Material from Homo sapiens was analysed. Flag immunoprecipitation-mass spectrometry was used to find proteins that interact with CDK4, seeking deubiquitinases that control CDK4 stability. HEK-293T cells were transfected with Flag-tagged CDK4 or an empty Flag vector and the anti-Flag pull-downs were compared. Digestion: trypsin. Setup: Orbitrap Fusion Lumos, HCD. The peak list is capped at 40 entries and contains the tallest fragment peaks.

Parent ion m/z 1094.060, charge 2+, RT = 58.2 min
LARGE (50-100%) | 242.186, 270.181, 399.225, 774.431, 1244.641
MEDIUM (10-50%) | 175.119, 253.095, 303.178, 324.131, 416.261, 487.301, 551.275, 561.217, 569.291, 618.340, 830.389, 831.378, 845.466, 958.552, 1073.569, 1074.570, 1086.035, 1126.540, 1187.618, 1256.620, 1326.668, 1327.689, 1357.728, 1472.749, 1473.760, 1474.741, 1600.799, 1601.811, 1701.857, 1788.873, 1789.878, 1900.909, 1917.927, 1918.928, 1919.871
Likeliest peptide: (cam)-VIESTQDLGNDLAGVMALQR
Probability: 60%
Precursor neutral mass: 2186.105 Da
Marked peaks:
175.119 y1+ +R
303.178 y2+ +Q
416.261 y3+ +L
487.301 y4+ +A
618.340 y5+ +M
774.431 y7+ +GV
845.466 y8+ +A
958.552 y9+ +L
1073.569 y10+ +D
1187.618 y11+ +N
1244.641 y12+ +G
1357.728 y13+ +L
1472.749 y14+ +D
1600.799 y15+ +Q
1701.857 y16+ +T
1788.873 y17+ +S
1917.927 y18+ +E
270.181 b2+ +(cam)-VI
399.225 b3+ +E
830.389 b7+
1900.909 y18-NH3+
569.291 b5-H2O+
242.186 a2+
1473.760 y14+ M+1
1601.811 y15+ M+1
1789.878 y17+ M+1